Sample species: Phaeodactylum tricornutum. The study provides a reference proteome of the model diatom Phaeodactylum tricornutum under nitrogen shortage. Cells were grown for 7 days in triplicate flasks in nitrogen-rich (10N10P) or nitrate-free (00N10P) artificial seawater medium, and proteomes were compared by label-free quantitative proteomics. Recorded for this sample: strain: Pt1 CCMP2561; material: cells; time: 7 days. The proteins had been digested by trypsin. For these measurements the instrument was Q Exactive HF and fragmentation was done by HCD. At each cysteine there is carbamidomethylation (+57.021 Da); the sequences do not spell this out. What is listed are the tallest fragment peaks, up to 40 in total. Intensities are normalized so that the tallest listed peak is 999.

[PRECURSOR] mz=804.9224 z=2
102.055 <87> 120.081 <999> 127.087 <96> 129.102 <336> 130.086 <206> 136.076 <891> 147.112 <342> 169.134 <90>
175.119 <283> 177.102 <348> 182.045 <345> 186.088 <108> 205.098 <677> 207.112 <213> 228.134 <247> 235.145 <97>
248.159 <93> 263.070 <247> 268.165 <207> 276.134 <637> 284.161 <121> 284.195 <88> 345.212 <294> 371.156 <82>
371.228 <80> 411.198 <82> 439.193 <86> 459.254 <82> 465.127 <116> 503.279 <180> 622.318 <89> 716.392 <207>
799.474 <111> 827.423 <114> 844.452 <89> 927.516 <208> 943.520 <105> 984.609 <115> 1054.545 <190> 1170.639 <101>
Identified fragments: 147.112: y1 +K; 503.279: y4 +DQL; 716.392: y6 +NV; 844.452: y7 +Q; 943.520: y8 +V; 1170.639: y10 +VQ; 205.098: b2 +GF; 276.134: b3 +A; 439.193: b4 +Y; 129.102: y1-18; 130.086: y1-17; 371.228: y3-17; 827.423: y7-17; 1054.545: y9-17; 177.102: a2; 411.198: a4; 228.134: int VQ; 120.081: F immonium; 136.076: Y immonium
Putative peptide: GFAYVQVQNVDQLK
Assignment confidence: almost certain, 99%
PTMs: none | Chemical formula: C73H113N19O22 | Precursor mass error: -0.3 ppm | Intensity explained: 65% | Bond coverage: 8 of 13 | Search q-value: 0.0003 | Source protein: RRM domain-containing protein (PHATRDRAFT_43274, B7FR73) | Protein's organism: Phaeodactylum tricornutum | Stretches of unproven order: G1-F2, V5-Q6, N9-V10, D11-L13